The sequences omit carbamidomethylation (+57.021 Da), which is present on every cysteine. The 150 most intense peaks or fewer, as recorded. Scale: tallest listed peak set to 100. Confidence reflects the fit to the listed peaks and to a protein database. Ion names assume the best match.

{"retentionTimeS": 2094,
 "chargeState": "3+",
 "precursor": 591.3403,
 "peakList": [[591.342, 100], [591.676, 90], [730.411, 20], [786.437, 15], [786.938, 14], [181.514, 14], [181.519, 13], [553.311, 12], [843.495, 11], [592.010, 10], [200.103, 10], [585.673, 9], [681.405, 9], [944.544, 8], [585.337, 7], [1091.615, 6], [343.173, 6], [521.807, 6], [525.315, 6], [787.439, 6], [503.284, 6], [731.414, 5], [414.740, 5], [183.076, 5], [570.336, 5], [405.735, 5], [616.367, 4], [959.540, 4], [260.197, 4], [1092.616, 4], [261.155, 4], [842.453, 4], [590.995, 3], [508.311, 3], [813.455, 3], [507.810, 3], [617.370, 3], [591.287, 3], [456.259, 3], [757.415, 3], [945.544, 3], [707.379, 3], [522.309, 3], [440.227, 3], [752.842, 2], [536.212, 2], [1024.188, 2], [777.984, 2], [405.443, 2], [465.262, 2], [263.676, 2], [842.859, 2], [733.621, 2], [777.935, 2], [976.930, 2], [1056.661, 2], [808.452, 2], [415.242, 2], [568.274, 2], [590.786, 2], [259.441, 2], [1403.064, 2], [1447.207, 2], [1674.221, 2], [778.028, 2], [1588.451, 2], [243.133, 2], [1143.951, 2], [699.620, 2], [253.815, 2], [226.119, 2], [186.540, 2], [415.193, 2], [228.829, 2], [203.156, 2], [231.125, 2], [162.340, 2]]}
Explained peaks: 260.197 [y2]; 730.411 [y7]; 843.495 [y8]; 944.544 [y9]; 1091.615 [y10]; 808.452 [y15^2+]; 343.173 [b3]; 440.227 [b4]; 553.311 [b5]; 681.405 [b6]; 414.740 [b7^2+]; 465.262 [b8^2+]; 521.807 [b9^2+]; 707.379 [b13^2+]; 813.455 [b15^2+]; 405.735 [b7-18^2+]; 456.259 [b8-18^2+]; 525.315 [a5]; 585.337 [parent-18^3+]; 591.342 [parent^3+]; 415.242 [b7^2+ isotope]; 522.309 [b9^2+ isotope]; 585.673 [parent-18^3+ isotope]; 591.676 [parent^3+ isotope]; 592.010 [parent^3+ 2nd isotope]; 731.414 [y7 isotope]; 945.544 [y9 isotope]; 1092.616 [y10 isotope]
Peptide matches:
* RGEPIKFTLGEGQVIK (99%)
PTMs: none; Formula: C80H134N22O23; Calculated mass: 1770.9992 Da; Bond coverage: 11 of 15; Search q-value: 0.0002; From protein: peptidylprolyl isomerase (CHLRE_11g478700v5, A8J740); Stretches of unproven order: G2-E3, G10-Q13

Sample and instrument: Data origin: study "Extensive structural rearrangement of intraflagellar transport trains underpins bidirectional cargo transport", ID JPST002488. The material is from Chlamydomonas reinhardtii. Sample conditions: strain: CC-4422 (dhc1b-3, mt+); genotype: dhc1b-3 temperature-sensitive dynein-2 heavy chain mutant; material: cilia; treatment: 34 °C for 10 hours, in situ DSSO cross-linking; medium: Tris-acetate-phosphate (TAP); extract: DSSO cross-linked peptides, size exclusion chromatography fraction; fraction: SEC C4. The proteins had been digested by trypsin. The mass spectrometer used for acquisition was Orbitrap Eclipse.